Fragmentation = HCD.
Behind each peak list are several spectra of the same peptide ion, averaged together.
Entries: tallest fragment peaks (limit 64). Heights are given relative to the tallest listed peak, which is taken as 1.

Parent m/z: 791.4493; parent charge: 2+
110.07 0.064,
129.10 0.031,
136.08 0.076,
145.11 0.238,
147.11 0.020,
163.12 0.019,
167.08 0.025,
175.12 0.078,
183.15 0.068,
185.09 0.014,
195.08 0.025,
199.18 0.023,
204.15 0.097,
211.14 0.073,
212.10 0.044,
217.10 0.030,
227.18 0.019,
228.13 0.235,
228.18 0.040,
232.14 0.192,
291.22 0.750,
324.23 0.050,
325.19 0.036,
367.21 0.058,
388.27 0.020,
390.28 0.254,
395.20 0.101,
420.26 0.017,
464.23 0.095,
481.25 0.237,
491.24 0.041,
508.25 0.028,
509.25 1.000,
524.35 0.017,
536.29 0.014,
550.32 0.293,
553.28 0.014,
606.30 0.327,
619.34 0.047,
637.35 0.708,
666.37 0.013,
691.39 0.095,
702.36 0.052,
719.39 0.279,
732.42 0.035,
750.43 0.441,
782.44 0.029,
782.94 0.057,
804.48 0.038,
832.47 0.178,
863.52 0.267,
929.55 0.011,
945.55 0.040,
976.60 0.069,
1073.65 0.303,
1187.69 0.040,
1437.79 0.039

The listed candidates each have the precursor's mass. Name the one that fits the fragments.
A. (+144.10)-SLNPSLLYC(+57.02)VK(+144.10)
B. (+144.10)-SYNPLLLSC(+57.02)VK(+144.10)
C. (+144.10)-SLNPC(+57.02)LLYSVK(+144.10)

(+144.10)-SYNPLLLSC(+57.02)VK(+144.10), listed as B.

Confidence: confident
Labelled peaks:
* 509.25 = b3+
* 291.22 = y1+
* 637.35 = y4+
* 750.43 = y5+
* 606.30 = b4+
* 1073.65 = y8+
* 550.32 = y3+
* 719.39 = b5+
* 863.52 = y6+
* 390.28 = y2+
* 145.11 = cleaved tag
* 481.25 = a3+
* 232.14 = b1+
* 832.47 = b6+
* 395.20 = b2+
* 204.15 = a1+
* 691.39 = a5+
* 136.08 = immonium Y
* 211.14 = internal PL
* 976.60 = y7+
* 183.15 = internal PL-CO
* 367.21 = a2+
* 782.94 = precursor-NH3++
* 702.36 = b5-NH3+
* 324.23 = internal PLL
* 619.34 = y4-H2O+
* 212.10 = internal NP
* 491.24 = b3-H2O+
* 945.55 = b7+
* 1187.69 = y9+
* 804.48 = a6+
* 325.19 = internal NPL
* 732.42 = y5-H2O+
* 782.44 = precursor-H2O++
* 199.18 = internal LL-CO
* 227.18 = internal LL
* 524.35 = internal PLLLS